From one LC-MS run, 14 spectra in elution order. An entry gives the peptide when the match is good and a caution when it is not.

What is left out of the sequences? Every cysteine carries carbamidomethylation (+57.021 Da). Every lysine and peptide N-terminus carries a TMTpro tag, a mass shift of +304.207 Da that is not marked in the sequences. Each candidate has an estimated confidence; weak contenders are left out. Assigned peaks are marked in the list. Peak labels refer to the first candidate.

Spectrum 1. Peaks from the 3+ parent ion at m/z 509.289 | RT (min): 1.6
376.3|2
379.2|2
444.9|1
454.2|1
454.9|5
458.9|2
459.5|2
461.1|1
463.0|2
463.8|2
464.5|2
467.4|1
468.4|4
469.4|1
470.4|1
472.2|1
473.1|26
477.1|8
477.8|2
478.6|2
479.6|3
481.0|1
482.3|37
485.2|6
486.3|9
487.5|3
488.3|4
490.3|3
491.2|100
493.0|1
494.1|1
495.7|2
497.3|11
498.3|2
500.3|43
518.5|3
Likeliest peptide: no reliable match

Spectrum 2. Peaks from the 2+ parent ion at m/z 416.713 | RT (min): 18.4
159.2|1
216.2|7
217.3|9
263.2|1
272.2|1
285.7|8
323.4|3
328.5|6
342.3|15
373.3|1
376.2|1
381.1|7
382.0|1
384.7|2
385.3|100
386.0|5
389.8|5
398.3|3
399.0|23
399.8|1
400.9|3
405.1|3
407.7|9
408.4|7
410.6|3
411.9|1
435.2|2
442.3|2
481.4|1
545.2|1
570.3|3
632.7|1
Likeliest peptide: unknown

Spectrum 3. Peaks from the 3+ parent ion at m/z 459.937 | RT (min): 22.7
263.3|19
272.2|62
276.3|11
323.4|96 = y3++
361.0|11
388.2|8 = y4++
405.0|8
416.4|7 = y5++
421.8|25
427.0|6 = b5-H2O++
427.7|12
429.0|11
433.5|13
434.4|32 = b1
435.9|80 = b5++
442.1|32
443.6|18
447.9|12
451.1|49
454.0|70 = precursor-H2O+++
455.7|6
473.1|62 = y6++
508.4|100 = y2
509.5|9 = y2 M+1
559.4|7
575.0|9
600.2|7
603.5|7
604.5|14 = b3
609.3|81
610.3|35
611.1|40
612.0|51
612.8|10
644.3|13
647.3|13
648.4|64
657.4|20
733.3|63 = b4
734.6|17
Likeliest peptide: ELGEHGK 95%
Residues whose order the peaks leave open: G6-K7

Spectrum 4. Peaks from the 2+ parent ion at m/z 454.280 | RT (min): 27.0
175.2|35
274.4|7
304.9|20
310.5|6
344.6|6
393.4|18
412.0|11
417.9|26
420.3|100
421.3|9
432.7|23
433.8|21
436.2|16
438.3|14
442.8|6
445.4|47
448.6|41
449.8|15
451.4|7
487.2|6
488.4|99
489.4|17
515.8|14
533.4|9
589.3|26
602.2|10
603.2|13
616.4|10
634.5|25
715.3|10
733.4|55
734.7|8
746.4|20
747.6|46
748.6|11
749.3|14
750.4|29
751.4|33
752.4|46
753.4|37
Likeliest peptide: none found

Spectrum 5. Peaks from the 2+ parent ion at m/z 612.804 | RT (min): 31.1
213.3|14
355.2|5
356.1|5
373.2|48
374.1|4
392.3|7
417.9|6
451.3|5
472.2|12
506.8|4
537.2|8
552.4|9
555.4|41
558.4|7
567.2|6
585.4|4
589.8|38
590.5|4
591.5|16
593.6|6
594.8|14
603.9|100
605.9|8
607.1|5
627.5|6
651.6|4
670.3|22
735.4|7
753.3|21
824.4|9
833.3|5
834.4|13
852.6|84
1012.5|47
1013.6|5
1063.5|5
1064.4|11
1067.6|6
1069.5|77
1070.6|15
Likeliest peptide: no confident match

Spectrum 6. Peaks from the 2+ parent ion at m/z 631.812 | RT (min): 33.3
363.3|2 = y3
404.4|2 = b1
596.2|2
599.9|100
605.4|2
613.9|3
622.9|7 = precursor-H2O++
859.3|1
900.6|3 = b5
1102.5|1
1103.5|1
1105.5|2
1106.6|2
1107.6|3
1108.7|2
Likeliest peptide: VYM(ox)GEMGR 45%

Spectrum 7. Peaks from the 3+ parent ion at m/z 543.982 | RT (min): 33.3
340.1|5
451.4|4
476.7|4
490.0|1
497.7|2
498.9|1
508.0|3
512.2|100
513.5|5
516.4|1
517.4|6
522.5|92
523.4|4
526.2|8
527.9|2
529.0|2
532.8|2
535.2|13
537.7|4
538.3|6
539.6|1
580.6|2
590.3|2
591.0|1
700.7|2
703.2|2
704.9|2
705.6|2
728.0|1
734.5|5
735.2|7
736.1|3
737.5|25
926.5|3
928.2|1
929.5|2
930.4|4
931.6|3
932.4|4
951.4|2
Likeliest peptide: no peptide assigned

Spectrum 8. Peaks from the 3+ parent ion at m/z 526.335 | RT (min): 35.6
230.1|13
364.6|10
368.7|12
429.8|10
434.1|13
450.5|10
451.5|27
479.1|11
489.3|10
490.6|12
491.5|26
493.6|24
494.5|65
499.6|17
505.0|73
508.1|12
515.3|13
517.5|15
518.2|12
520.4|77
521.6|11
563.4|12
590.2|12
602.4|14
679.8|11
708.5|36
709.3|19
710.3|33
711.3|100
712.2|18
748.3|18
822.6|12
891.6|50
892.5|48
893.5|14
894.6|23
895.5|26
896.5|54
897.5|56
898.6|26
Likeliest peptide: no confident match

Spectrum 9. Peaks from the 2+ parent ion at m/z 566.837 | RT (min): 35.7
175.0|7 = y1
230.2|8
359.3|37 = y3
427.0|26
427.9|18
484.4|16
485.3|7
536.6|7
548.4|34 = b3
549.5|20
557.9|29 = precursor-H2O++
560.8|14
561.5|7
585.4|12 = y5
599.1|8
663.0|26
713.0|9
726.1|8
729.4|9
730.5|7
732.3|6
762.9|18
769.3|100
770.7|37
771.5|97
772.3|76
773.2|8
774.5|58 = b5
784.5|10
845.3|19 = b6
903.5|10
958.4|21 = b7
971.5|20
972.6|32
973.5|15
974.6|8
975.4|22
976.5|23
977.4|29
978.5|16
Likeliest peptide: SGVPEALR 40%

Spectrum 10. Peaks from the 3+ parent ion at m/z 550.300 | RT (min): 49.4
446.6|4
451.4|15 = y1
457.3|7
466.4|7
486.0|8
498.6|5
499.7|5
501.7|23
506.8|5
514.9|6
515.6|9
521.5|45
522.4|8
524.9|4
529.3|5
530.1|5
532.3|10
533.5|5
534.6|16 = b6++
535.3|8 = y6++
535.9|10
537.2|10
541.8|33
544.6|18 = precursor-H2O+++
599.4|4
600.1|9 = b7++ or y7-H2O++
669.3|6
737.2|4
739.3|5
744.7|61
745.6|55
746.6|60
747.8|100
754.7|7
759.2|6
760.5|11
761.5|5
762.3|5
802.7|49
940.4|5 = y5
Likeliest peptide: QFEETQMK 45%

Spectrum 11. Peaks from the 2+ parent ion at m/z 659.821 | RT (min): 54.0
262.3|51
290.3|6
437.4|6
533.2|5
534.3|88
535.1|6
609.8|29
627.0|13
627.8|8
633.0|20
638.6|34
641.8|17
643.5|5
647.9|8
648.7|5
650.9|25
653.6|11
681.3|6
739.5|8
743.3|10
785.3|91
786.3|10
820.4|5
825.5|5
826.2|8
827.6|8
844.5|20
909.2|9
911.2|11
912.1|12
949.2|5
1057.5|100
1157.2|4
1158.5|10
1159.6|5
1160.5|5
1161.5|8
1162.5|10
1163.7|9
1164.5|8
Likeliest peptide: unassigned

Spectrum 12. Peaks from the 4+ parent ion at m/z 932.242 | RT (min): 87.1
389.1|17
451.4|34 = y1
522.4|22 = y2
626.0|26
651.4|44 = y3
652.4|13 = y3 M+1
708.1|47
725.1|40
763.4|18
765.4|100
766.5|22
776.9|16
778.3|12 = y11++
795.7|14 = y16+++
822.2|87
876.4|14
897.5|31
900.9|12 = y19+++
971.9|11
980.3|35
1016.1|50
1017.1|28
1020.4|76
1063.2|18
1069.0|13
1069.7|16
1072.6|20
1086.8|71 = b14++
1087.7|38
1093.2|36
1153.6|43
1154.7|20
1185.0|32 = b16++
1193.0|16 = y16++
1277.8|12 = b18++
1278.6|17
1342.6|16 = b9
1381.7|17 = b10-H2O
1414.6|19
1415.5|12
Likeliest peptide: LEEM(ox)GFTDVGPENKPVSVQETYEAK 90%
Residues whose order the peaks leave open: L1-F6, T7-V9, G10-K14, P15-V16, S17-V18, Q19-Y22

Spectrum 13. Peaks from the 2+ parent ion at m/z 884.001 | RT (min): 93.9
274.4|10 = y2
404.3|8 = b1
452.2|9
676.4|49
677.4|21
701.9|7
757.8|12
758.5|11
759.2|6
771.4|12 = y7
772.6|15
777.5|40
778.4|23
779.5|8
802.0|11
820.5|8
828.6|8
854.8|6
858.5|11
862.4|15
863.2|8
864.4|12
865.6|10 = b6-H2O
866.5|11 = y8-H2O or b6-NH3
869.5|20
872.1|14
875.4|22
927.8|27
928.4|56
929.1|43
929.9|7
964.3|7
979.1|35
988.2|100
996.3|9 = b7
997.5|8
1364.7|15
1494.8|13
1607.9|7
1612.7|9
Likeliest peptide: VGTSFSIPVVSDVR 30%

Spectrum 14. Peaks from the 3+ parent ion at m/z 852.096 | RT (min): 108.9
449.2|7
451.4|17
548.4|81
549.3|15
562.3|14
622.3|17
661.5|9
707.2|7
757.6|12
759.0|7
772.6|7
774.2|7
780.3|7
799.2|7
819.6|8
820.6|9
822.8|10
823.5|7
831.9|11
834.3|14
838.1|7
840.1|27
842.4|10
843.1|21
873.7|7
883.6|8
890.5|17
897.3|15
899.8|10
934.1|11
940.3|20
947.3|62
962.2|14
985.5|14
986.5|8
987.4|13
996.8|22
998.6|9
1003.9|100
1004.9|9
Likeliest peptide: no confident match

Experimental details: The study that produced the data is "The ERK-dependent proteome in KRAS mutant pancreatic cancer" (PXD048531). Sample organism: Homo sapiens. Experimental condition: material: cultured cells; health: pancreatic ductal adenocarcinoma (KRAS mutant); extract: total peptides (global proteome); multiplexed conditions: SCH772984 1 uM vs vehicle (DMSO), 1 h and 24 h; fraction: 15. Proteins were proteolysed with trypsin. Instrument used: Orbitrap Fusion Lumos. Fragmentation used: CID. Expect fragment mass errors of up to 0.5 m/z.